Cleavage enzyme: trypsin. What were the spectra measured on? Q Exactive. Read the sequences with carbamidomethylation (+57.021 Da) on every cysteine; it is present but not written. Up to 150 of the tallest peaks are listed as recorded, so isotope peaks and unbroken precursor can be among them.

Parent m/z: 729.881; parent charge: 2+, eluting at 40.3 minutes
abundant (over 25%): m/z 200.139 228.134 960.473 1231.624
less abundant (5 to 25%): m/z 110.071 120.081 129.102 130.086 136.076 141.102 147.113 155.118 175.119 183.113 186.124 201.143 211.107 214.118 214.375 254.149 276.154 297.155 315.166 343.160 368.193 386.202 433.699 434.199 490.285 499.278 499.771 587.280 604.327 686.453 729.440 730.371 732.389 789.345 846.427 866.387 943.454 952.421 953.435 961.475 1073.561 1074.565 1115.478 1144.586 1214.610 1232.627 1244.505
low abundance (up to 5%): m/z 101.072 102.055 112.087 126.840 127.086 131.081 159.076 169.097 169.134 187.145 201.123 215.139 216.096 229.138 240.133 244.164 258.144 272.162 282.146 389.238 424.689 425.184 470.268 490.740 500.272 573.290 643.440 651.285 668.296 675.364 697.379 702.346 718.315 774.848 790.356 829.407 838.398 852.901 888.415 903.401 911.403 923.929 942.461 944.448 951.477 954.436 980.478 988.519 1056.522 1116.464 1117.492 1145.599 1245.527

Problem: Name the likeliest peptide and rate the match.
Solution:
- NISAINNGANTLEK (secure)

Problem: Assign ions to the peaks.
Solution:
mz,ion
147.113,y(1)
276.154,y(2)
389.238,y(3)
490.285,y(4)
604.327,y(5)
675.364,y(6)
732.389,y(7)
846.427,y(8)
960.473,y(9)
1073.561,y(10)
1144.586,y(11)
1231.624,y(12)
228.134,b(2)
315.166,b(3)
386.202,b(4)
129.102,y(1)-H2O
130.086,y(1)-NH3
258.144,y(2)-H2O
829.407,y(8)-NH3
942.461,y(9)-H2O
943.454,y(9)-NH3
1056.522,y(10)-NH3
1214.610,y(12)-NH3
211.107,b(2)-NH3
297.155,b(3)-H2O
368.193,b(4)-H2O
838.398,b(9)-NH3
200.139,a(2)
131.081,int(SA-CO)
159.076,int(SA)
183.113,int(IS-H2O)
187.145,int(TL-CO)
201.123,int(IS)
215.139,int(TL)
216.096,int(NT)
102.055,imm E
201.143,a(2) 13C
229.138,b(2) 13C
961.475,y(9) 13C
1074.565,y(10) 13C
1145.599,y(11) 13C
1232.627,y(12) 13C
Further peaks fit a co-eluting peptide: NVEYYAMGHMSR [z=2] - y(1) 175.119, b(2) 214.118, b(3) 343.160, y(7) 789.345, y(9) 1115.478, y(10) 1244.505